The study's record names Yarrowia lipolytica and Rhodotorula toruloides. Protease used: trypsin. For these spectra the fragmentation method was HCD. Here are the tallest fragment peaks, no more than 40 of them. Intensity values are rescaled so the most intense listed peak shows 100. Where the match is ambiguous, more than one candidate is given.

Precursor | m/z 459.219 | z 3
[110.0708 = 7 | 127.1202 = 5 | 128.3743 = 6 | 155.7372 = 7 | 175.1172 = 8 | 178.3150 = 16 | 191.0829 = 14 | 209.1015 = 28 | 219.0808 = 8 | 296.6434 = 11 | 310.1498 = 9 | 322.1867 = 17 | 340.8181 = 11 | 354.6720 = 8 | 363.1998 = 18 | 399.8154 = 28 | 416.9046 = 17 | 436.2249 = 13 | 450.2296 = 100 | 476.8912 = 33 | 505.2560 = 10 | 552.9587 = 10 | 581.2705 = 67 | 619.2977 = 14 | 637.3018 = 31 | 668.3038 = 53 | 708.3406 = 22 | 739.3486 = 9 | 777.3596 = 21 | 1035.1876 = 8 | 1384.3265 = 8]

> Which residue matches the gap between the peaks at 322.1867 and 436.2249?
The gap equals 114.0382 and corresponds to asparagine (N), which has a residue mass of 114.0429.

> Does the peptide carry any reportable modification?
No.

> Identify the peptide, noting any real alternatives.
1) AHLNSNASMSSTR: secure, 99%

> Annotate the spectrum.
[(110.0708, "immonium H"), (175.1172, "y1"), (191.0829, "internal SM-CO"), (209.1015, "b2"), (219.0808, "internal SM"), (310.1498, "b6-H2O²⁺"), (322.1867, "b3"), (354.6720, "b7²⁺"), (363.1998, "y3"), (436.2249, "b4"), (450.2296, "y4"), (505.2560, "b5-H2O"), (581.2705, "y5"), (619.2977, "b6-H2O"), (637.3018, "b6"), (668.3038, "y6"), (708.3406, "b7"), (739.3486, "y7"), (777.3596, "b8-H2O")]

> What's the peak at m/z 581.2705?
You are looking at y5 at m/z 581.2705, which corresponds to the last 5 residues (MSSTR), charge 1+.

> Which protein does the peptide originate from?
50S ribosomal protein L35 (AAT19DRAFT_10950, A0A2S9ZYI5, Rhodotorula toruloides), residues 122 to 134; number of other genes with the same peptide: 1.